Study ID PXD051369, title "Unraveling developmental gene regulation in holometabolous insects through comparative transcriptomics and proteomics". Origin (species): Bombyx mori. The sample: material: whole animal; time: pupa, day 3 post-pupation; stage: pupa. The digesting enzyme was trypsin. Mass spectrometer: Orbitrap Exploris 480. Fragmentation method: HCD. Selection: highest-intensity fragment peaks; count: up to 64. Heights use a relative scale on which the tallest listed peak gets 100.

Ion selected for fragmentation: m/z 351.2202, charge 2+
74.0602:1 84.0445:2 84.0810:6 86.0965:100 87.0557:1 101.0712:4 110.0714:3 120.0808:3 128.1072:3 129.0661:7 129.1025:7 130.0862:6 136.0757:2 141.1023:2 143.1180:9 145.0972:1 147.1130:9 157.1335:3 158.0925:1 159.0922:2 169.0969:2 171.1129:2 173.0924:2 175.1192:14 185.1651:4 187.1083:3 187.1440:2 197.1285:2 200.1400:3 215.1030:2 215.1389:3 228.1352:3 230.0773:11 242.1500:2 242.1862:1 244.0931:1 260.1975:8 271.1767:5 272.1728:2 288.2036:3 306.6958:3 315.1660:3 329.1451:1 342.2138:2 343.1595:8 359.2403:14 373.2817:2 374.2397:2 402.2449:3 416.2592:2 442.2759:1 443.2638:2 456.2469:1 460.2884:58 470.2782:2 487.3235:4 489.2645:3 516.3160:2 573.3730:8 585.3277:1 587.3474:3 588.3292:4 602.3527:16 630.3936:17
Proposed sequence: AGITAIR, 98%
Mods: none
Molecular formula: C30H56N10O9
Monoisotopic mass: 700.4232 Da
Precursor error: +3.8 ppm
Share of listed intensity explained: 65%
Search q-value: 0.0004
Observed mass: 700.426 Da
Residues whose order the peaks leave open: none
Interpreted peaks: 86.10 (imm L/I); 460.29 (y4); 630.39 (y6); 175.12 (y1); 359.24 (y3); 143.12 (internal GI-CO); 573.37 (y5); 129.07 (b2); 271.18 (y2-NH3); 101.07 (a2); 288.20 (y2); 306.70 (y6-H2O++); 215.14 (internal IT); 173.09 (internal TA); 187.14 (internal IT-CO); 197.13 (internal IT-H2O); 171.11 (internal GI); 242.15 (b3); 443.26 (y4-NH3); 342.21 (p-H2O++); 442.28 (y4-H2O); 158.09 (y1-NH3); 74.06 (imm T); 145.10 (internal TA-CO)